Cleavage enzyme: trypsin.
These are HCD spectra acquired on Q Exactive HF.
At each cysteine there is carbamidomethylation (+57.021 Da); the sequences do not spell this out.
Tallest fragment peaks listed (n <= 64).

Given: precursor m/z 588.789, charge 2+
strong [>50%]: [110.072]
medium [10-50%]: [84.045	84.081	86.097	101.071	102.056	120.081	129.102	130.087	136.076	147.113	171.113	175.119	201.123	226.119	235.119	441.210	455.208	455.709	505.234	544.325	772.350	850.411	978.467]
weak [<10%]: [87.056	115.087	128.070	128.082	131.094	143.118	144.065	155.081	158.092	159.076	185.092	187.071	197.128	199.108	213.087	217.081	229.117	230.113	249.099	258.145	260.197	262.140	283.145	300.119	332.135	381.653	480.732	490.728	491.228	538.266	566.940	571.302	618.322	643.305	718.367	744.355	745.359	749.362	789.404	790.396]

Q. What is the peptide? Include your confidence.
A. TPQTMISNER
Estimated confidence: confident, 99%
Runners-up: none

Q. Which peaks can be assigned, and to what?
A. 175.12 is y1; 505.23 is y4; 618.32 is y5; 749.36 is y6; 850.41 is y7; 978.47 is y8; 538.27 is y9++; 199.11 is b2; 158.09 is y1-NH3; 480.73 is y8-H2O++; 171.11 is a2; 84.05 is E-H2O immonium; 86.10 is L/I immonium; 87.06 is N immonium; 101.07 is Q immonium; 102.06 is E immonium

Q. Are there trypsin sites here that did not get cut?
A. No, none.

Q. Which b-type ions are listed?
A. b2.